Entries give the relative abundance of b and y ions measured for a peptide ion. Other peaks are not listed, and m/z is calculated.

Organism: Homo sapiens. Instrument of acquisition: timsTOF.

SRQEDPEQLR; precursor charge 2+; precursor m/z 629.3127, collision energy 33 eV
BEGIN PEAKS
Peak: 416.262, Intensity: 51 (y3)
Peak: 501.242, Intensity: 100 (b4)
Peak: 616.269, Intensity: 88 (b5)
Peak: 642.357, Intensity: 95 (y5)
Peak: 757.384, Intensity: 45 (y6)
Peak: 842.364, Intensity: 77 (b7)
END PEAKS

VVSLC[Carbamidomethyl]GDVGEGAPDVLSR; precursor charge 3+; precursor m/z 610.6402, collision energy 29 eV
BEGIN PEAKS
Peak: 474.303, Intensity: 72 (y4)
Peak: 559.291, Intensity: 41 (b5)
Peak: 814.442, Intensity: 78 (y8)
Peak: 816.388, Intensity: 33 (y16^2+)
Peak: 865.923, Intensity: 76 (y17^2+)
Peak: 887.429, Intensity: 47 (b9)
Peak: 943.484, Intensity: 100 (y9)
Peak: 1016.472, Intensity: 47 (b10)
END PEAKS

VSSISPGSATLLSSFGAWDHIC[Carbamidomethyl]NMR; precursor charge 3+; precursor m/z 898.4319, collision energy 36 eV
BEGIN PEAKS
Peak: 274.140, Intensity: 37 (b3)
Peak: 387.224, Intensity: 50 (b4)
Peak: 420.202, Intensity: 16 (y3)
Peak: 474.256, Intensity: 13 (b5)
Peak: 571.309, Intensity: 30 (b6)
Peak: 580.233, Intensity: 15 (y4)
Peak: 628.330, Intensity: 23 (b7)
Peak: 693.317, Intensity: 18 (y5)
Peak: 715.362, Intensity: 23 (b8)
Peak: 747.324, Intensity: 30 (y12^2+)
Peak: 786.399, Intensity: 24 (b9)
Peak: 830.376, Intensity: 55 (y6)
Peak: 887.447, Intensity: 19 (b10)
Peak: 903.924, Intensity: 56 (y15^2+)
Peak: 945.403, Intensity: 38 (y7)
Peak: 954.448, Intensity: 41 (y16^2+)
Peak: 1000.531, Intensity: 49 (b11)
Peak: 1033.483, Intensity: 31 (y18^2+)
Peak: 1110.520, Intensity: 100 (y20^2+)
Peak: 1154.036, Intensity: 71 (y21^2+)
Peak: 1210.578, Intensity: 27 (y22^2+)
Peak: 1254.094, Intensity: 20 (y23^2+)
Peak: 1297.610, Intensity: 18 (y24^2+)
END PEAKS

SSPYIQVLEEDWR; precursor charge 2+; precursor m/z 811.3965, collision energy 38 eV
BEGIN PEAKS
Peak: 272.124, Intensity: 27 (b3)
Peak: 361.198, Intensity: 20 (y2)
Peak: 435.187, Intensity: 22 (b4)
Peak: 476.225, Intensity: 20 (y3)
Peak: 548.271, Intensity: 41 (b5)
Peak: 605.268, Intensity: 83 (y4)
Peak: 676.330, Intensity: 25 (b6)
Peak: 734.310, Intensity: 75 (y5)
Peak: 775.398, Intensity: 34 (b7)
Peak: 847.394, Intensity: 56 (y6)
Peak: 888.483, Intensity: 18 (b8)
Peak: 946.463, Intensity: 31 (y7)
Peak: 1074.521, Intensity: 100 (y8)
Peak: 1187.605, Intensity: 38 (y9)
Peak: 1261.595, Intensity: 35 (b11)
Peak: 1350.669, Intensity: 42 (y10)
Peak: 1447.722, Intensity: 34 (y11)
END PEAKS

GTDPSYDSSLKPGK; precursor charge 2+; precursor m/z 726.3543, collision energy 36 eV
BEGIN PEAKS
Peak: 274.103, Intensity: 67 (b3)
Peak: 301.187, Intensity: 66 (y3)
Peak: 371.156, Intensity: 48 (b4)
Peak: 429.282, Intensity: 28 (y4)
Peak: 458.188, Intensity: 87 (b5)
Peak: 542.366, Intensity: 43 (y5)
Peak: 621.251, Intensity: 42 (b6)
Peak: 629.398, Intensity: 49 (y6)
Peak: 716.430, Intensity: 34 (y7)
Peak: 736.278, Intensity: 36 (b7)
Peak: 823.310, Intensity: 100 (b8)
Peak: 831.457, Intensity: 21 (y8)
Peak: 910.342, Intensity: 47 (b9)
Peak: 994.520, Intensity: 34 (y9)
Peak: 1023.427, Intensity: 47 (b10)
Peak: 1081.552, Intensity: 80 (y10)
Peak: 1151.521, Intensity: 36 (b11)
Peak: 1178.605, Intensity: 25 (y11)
Peak: 1293.632, Intensity: 85 (y12)
END PEAKS

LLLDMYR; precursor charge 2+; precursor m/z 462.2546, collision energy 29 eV
BEGIN PEAKS
Peak: 227.175, Intensity: 13 (b2)
Peak: 338.182, Intensity: 12 (y2)
Peak: 469.223, Intensity: 16 (y3)
Peak: 584.250, Intensity: 26 (y4)
Peak: 697.334, Intensity: 100 (y5)
Peak: 810.418, Intensity: 11 (y6)
END PEAKS

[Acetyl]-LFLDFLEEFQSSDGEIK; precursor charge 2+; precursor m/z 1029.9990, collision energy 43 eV
BEGIN PEAKS
Peak: 260.197, Intensity: 60 (y2)
Peak: 303.170, Intensity: 73 (b2)
Peak: 389.239, Intensity: 77 (y3)
Peak: 446.261, Intensity: 95 (y4)
Peak: 531.281, Intensity: 90 (b4)
Peak: 561.288, Intensity: 47 (y5)
Peak: 648.320, Intensity: 58 (y6)
Peak: 678.350, Intensity: 33 (b5)
Peak: 735.352, Intensity: 42 (y7)
Peak: 791.434, Intensity: 100 (b6)
Peak: 863.411, Intensity: 26 (y8)
Peak: 920.476, Intensity: 35 (b7)
Peak: 1010.479, Intensity: 22 (y9)
Peak: 1049.519, Intensity: 25 (b8)
Peak: 1139.521, Intensity: 36 (y10)
Peak: 1268.564, Intensity: 26 (y11)
Peak: 1381.648, Intensity: 43 (y12)
Peak: 1528.717, Intensity: 32 (y13)
END PEAKS

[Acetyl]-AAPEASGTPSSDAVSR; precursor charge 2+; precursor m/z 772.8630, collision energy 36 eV
BEGIN PEAKS
Peak: 361.219, Intensity: 56 (y3)
Peak: 411.187, Intensity: 44 (b4)
Peak: 432.257, Intensity: 52 (y4)
Peak: 482.225, Intensity: 28 (b5)
Peak: 547.283, Intensity: 61 (y5)
Peak: 569.257, Intensity: 31 (b6)
Peak: 626.278, Intensity: 42 (b7)
Peak: 634.315, Intensity: 34 (y6)
Peak: 721.348, Intensity: 28 (y7)
Peak: 727.326, Intensity: 29 (b8)
Peak: 818.400, Intensity: 100 (y8)
Peak: 919.448, Intensity: 34 (y9)
Peak: 976.469, Intensity: 20 (y10)
Peak: 1063.501, Intensity: 22 (y11)
Peak: 1134.539, Intensity: 33 (y12)
Peak: 1263.581, Intensity: 16 (y13)
Peak: 1360.634, Intensity: 38 (y14)
END PEAKS

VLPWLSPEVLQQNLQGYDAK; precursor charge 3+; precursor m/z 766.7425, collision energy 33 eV
BEGIN PEAKS
Peak: 518.757, Intensity: 74 (y9^2+)
Peak: 553.262, Intensity: 45 (y5)
Peak: 609.376, Intensity: 46 (b5)
Peak: 681.320, Intensity: 74 (y6)
Peak: 696.408, Intensity: 100 (b6)
Peak: 794.404, Intensity: 53 (y7)
Peak: 801.910, Intensity: 58 (y14^2+)
Peak: 908.447, Intensity: 20 (y8)
Peak: 922.503, Intensity: 47 (b8)
Peak: 1021.572, Intensity: 19 (b9)
Peak: 1036.506, Intensity: 32 (y9)
Peak: 1164.564, Intensity: 34 (y10)
END PEAKS